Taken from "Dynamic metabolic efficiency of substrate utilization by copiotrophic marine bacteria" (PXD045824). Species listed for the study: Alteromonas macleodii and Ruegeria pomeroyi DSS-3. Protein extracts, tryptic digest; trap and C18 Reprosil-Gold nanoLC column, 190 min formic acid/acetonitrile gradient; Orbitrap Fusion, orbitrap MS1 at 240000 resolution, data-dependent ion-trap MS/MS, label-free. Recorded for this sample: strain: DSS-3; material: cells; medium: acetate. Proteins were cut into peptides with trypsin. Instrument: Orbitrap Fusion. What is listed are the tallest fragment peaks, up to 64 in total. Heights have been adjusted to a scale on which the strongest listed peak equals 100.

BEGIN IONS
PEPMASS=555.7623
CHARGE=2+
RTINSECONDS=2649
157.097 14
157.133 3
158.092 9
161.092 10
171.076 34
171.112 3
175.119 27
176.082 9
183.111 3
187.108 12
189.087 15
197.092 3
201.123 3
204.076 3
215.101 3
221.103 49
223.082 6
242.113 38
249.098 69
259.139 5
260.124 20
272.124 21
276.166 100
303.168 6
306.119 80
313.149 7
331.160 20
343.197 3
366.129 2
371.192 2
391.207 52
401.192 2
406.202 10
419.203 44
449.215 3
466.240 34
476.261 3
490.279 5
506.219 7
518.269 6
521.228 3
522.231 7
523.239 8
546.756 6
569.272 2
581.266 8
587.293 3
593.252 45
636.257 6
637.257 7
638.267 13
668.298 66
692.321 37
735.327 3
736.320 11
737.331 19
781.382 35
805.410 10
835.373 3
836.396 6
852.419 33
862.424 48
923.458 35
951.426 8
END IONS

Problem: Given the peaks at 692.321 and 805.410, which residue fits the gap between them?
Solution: The difference is 113.089, which corresponds to leucine or isoleucine (L/I), residue mass 113.084.

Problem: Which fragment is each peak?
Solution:
175.119,y1+
276.166,y2+
506.219,y4+
593.252,y5+
692.321,y6+
805.410,y7+
862.424,y8+
249.098,b2+
306.119,b3+
419.203,b4+
518.269,b5+
158.092,y1-NH3+
259.139,y2-NH3+
401.192,b4-H2O+
587.293,b6-H2O+
221.103,a2+
391.207,a4+
490.279,a5+
546.756,parent-H2O++
171.112,GL internal
187.108,VS internal

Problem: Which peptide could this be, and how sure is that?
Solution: (pyro)-QHGLVSDDTR (very high, 99%)
Probable second peptide in the scan: STAAISDYQR, charge 2, m/z 556.27; its peaks: b2+ 189.087, b3+ 260.124, b4+ 331.160, y3+ 466.240, y4+ 581.266, y5+ 668.298, y6+ 781.382, y7+ 852.419, y8+ 923.458